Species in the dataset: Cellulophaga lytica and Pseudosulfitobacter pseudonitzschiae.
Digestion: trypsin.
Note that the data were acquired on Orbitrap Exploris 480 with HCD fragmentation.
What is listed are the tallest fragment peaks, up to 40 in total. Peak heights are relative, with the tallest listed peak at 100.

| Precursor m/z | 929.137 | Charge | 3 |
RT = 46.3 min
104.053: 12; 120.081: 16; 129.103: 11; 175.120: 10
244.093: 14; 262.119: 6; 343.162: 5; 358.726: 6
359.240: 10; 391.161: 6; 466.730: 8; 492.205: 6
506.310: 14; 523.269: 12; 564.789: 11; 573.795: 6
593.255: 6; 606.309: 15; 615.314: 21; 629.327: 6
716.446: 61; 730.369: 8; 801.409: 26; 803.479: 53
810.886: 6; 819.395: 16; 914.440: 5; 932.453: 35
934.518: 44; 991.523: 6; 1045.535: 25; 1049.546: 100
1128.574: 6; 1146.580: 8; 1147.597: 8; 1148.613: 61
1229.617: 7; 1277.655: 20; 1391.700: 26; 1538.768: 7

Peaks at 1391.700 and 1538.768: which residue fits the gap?
A residue mass of 147.068, that of phenylalanine (F), matches the observed gap of 147.068.

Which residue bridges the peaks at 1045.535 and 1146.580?
The peaks are 101.045 apart, matching threonine (T) with residue mass 101.048.

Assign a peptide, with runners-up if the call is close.
  VSAKNETAMLTTFNEVDMSPIFALR [99%]

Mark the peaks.
104.053 immonium M
120.081 immonium F
175.120 y1
244.093 internal-NE
262.119 internal-FN
343.162 internal-NEV
358.726 y6++
359.240 y3
391.161 internal-FNE
466.730 b9++
492.205 internal-TFNE
506.310 y4
523.269 b10++
564.789 b11-H2O++
573.795 b11++
615.314 b12-H2O++
629.327 b6
716.446 y6
730.369 b7
801.409 b8
803.479 y7
810.886 b15-NH3++
819.395 b15++
914.440 b9-H2O
932.453 b9
934.518 y8
1045.535 b10
1049.546 y9
1128.574 b11-H2O
1146.580 b11
1148.613 y10
1229.617 b12-H2O
1277.655 y11
1391.700 y12
1538.768 y13